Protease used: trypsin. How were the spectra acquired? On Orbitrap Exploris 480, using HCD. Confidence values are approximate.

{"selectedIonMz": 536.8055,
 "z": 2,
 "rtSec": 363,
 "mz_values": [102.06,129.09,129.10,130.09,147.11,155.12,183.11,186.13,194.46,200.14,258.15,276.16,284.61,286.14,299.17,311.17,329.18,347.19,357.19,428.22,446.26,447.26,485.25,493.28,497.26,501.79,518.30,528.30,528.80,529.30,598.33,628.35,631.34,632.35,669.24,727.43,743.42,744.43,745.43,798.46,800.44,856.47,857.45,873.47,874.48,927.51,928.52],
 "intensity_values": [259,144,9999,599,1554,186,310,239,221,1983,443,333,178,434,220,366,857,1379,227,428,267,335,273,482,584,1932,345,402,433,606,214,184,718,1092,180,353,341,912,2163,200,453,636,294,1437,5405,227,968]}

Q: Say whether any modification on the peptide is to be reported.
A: The answer is no.

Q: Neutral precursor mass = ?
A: M = (m/z − 1.00728) × 2 = 1071.596 Da.

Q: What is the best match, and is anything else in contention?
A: AKELNAVAEK
Est. probability: 99%
Close rivals: n/a

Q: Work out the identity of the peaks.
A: 147.11: y1 +K; 276.16: y2 +E; 347.19: y3 +A; 446.26: y4 +V; 631.34: y6 +NA; 744.43: y7 +L; 873.47: y8 +E; 200.14: b2 +AK; 329.18: b3 +E; 129.10: y1-18; 130.09: y1-17; 258.15: y2-18; 183.11: b2-17; 311.17: b3-18; 528.30: precursor-17(2+); 299.17: int LNA; 428.22: int ELNA; 102.06: imm(E); 528.80: precursor-17(2+) M+1

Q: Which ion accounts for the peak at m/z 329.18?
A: You are looking at b3 at m/z 329.18, which corresponds to the first 3 residues (AKE), charge 1+.

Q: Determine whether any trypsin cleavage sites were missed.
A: missed=1; after K2.

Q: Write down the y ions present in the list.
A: y1, y2, y3, y4, y6, y7 and y8.